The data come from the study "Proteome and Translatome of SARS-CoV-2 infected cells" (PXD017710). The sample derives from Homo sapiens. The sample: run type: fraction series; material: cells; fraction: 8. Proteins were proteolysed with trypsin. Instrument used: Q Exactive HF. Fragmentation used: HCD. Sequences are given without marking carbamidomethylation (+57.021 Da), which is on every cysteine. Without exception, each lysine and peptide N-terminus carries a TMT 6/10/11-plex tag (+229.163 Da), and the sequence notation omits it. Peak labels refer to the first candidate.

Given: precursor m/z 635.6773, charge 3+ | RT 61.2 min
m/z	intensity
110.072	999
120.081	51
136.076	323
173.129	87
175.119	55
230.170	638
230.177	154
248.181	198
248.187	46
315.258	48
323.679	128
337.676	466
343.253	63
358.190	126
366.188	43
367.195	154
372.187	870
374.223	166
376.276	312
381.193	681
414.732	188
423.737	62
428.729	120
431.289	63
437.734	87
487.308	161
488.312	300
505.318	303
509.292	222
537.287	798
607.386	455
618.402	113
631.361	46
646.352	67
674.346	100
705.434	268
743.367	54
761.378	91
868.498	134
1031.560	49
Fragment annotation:
376.276 → y1 +K
505.318 → y2 +E
618.402 → y3 +I
705.434 → y4 +S
868.498 → y5 +Y
1031.560 → y6 +Y
374.223 → b2 +GS
537.287 → b3 +Y
674.346 → b4 +H
337.676 → b4++
761.378 → b5 +S
381.193 → b5++
437.734 → b6++ +L
487.308 → y2-H2O
743.367 → b5-H2O
372.187 → b5-H2O++
428.729 → b6-H2O++
509.292 → a3
646.352 → a4
110.072 → immonium H
136.076 → immonium Y
230.170 → cleaved tag
Peptide: GSYHSLYYSIEK (0.99)
Modified residues: only the fixed ones
Elemental formula: C83[13C]8H135N17[15N]2O25
Bonds covered: 10 of 11
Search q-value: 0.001
From protein: Very-long-chain (3R)-3-hydroxyacyl-CoA dehydratase 2 (HACD2, Q6Y1H2)
Precursor neutral mass: 1904.010 Da
Stretches of unproven order: G1-S2